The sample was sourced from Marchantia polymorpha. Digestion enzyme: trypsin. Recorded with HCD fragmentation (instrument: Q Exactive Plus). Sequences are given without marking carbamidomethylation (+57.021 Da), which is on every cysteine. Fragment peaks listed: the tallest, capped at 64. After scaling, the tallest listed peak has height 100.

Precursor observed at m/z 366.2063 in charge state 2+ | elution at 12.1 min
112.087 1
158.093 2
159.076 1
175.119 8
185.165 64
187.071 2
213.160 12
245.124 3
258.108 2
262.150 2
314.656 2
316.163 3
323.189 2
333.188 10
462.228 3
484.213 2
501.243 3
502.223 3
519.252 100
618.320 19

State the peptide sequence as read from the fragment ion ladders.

Since the precursor at m/z 366.2063 has charge 2+, its neutral mass is 730.398 Da.

Take water plus a proton (19.018) as the start and read the y series from the C-terminus:
y1 175.119: +156.101 = R
y2 262.150: +87.031 = S
y3 333.188: +71.038 = A
y4 462.228: +129.040 = E
y5 519.252: +57.024 = G
y6 618.320: +99.068 = V
From the final y ion to the full peptide (MH+): 113.09 = L/I

LVGEASR is the matched peptide, and its calculated mass is 730.397 Da. Caveat: nothing in these steps tells L from I.

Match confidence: 99%
Fragment assignments:
- y1+, 175.119
- y2+, 262.150
- y3+, 333.188
- y4+, 462.228
- y5+, 519.252
- y6+, 618.320
- b2+, 213.160
- y1-NH3+, 158.093
- y2-NH3+, 245.124
- y3-NH3+, 316.163
- y5-H2O+, 501.243
- y5-NH3+, 502.223
- a2+, 185.165
- AS internal, 159.076
- GE internal, 187.071
- GEA internal, 258.108
- imm(R-NH3), 112.087